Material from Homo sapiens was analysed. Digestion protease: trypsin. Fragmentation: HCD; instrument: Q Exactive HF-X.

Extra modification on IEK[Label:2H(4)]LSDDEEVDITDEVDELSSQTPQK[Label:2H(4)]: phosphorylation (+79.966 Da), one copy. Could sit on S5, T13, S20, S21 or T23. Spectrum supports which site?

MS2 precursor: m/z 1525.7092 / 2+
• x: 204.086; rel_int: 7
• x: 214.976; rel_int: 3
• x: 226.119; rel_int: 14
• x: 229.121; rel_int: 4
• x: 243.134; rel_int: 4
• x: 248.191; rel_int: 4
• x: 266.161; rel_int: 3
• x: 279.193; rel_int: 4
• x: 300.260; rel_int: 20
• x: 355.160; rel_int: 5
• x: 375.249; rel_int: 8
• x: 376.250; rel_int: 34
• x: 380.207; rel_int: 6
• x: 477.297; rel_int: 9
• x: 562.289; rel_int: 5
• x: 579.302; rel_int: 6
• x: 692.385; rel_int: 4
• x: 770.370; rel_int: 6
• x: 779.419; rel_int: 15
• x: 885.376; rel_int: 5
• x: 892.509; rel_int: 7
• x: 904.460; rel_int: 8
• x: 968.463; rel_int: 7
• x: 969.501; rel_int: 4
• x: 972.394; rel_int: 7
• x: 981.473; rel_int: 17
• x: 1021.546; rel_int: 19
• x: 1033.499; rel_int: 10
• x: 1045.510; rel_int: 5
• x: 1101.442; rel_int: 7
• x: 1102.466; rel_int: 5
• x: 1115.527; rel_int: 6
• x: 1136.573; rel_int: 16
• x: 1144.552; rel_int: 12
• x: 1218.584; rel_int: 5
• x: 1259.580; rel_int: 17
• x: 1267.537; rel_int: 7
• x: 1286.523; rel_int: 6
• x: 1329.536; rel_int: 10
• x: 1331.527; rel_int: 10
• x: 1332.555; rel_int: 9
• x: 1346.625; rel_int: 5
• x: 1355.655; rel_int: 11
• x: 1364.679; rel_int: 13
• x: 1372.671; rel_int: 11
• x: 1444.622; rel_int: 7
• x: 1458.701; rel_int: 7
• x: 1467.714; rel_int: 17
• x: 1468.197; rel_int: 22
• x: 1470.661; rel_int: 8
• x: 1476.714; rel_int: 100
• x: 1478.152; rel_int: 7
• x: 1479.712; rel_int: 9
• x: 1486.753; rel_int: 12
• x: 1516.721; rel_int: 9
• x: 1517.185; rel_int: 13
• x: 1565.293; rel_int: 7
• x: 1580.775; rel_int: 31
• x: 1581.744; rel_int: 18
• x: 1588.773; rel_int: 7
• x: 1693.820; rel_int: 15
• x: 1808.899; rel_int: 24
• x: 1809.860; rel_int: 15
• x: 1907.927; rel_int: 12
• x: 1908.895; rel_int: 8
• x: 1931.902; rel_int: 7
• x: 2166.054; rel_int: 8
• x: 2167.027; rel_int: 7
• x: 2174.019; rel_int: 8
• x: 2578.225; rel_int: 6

The location is S5: IEK[Label:2H(4)]LS[Phospho]DDEEVDITDEVDELSSQTPQK[Label:2H(4)]. Agreement with y14 at 1580.775, y15 at 1693.820 and y16 at 1808.899 is found for S5 but not for T13. Judged by y9 at 1021.546, y14 at 1580.775 and y16 at 1808.899, the fit is to S5 and not to S20. The ions y9 at 1021.546, y14 at 1580.775 and y16 at 1808.899 fit S5 and not S21.

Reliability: 0.99
Annotation: 226.12 internal-PQ, 229.12 internal-EV, 243.13 b2, 279.19 y2, 375.25 b3, 376.25 y3, 477.30 y4, 692.39 y6, 770.37 b6, 779.42 y7, 885.38 b7, 892.51 y8, 1021.55 y9, 1045.51 b9-H3PO4, 1136.57 y10, 1144.55 b10-H3PO4, 1259.58 b11-H3PO4, 1355.66 y24-H3PO4^2+, 1364.68 y12, 1372.67 b12-H3PO4, 1470.66 b12, 1476.71 prec-H3PO4^2+, 1479.71 y13, 1516.72 prec-H2O^2+, 1517.19 prec-NH3^2+, 1580.78 y14, 1588.77 b14-H3PO4, 1693.82 y15, 1808.90 y16, 1907.93 y17, 1931.90 b17-H3PO4, 2166.05 y19, 2174.02 b19-H3PO4, 2578.23 y23-H3PO4